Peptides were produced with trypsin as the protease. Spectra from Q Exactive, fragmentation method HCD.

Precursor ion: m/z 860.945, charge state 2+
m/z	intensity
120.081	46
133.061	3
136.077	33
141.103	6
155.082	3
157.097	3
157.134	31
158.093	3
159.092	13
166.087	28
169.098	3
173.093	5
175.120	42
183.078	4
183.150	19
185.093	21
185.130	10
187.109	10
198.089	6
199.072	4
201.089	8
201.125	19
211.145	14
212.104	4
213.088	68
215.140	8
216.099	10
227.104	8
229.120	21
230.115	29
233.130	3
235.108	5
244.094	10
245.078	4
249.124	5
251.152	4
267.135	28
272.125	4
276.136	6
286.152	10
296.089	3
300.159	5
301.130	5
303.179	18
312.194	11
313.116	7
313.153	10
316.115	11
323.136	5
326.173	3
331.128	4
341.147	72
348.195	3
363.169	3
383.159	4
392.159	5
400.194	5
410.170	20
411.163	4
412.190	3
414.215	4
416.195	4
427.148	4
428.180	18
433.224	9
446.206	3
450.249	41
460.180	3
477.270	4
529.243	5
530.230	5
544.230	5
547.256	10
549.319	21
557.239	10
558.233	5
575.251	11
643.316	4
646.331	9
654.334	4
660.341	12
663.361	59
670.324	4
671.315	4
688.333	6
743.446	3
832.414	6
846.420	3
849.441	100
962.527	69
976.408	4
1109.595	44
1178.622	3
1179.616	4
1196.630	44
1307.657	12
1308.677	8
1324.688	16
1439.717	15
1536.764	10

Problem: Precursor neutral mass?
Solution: The neutral mass is 1719.875 Da, from (m/z − 1.00728) × 2.

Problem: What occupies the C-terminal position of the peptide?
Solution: R, arginine.

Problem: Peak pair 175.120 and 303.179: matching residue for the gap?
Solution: Observed difference: 128.059. Matching residue: glutamine (Q). Residue mass: 128.059.

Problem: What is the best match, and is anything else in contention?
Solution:
  ALPDQSFLWNVFQR, probability 99%

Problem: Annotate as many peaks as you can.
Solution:
| m/z | ion |
|---|---|
| 849.441 | y6 |
| 341.147 | PDQ internal |
| 962.527 | y7 |
| 213.088 | PD internal |
| 663.361 | y5 |
| 120.081 | immonium F |
| 1196.630 | y9 |
| 1109.595 | y8 |
| 175.120 | y1 |
| 450.249 | y3 |
| 157.134 | a2 |
| 549.319 | y4 |
| 185.093 | PD-CO internal |
| 183.150 | LP-CO internal |
| 428.180 | PDQS internal |
| 303.179 | y2 |
| 1324.688 | y10 |
| 1439.717 | y11 |
| 211.145 | LP internal |
| 159.092 | immonium W |
| 1307.657 | y10-NH3 |
| 575.251 | PDQSF internal |
| 1536.764 | y12 |
| 244.094 | DQ internal |
| 286.152 | y2-NH3 |
| 185.130 | b2 |
| 216.099 | QS internal |
| 433.224 | y3-NH3 |
| 646.331 | y5-NH3 |
| 313.116 | DQS-H2O internal |
| 276.136 | FQ internal |
| 832.414 | y6-NH3 |
| 198.089 | QS-H2O internal |
| 688.333 | PDQSFL internal |
| 235.108 | SF internal |
| 301.130 | WN internal |
| 654.334 | y10-NH3^2+ |
| 1179.616 | y9-H2O isotope |
| 331.128 | DQS internal |
| 414.215 | LWN internal |
| 363.169 | QSF internal |
| 1178.622 | y9-H2O |
| 158.093 | y1-NH3 |
| 326.173 | LPD internal |
| 348.195 | SFL internal |

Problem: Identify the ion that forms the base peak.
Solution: m/z 849.441 = y6; the last 6 residues (WNVFQR), charge 1+.

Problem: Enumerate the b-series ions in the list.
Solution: b2.

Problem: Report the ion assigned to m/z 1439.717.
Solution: For m/z 1439.717, the assignment is y11: the last 11 residues (DQSFLWNVFQR), charge 1+.

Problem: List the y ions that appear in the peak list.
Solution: y1, y2, y3, y4, y5, y6, y7, y8, y9, y10, y11 and y12.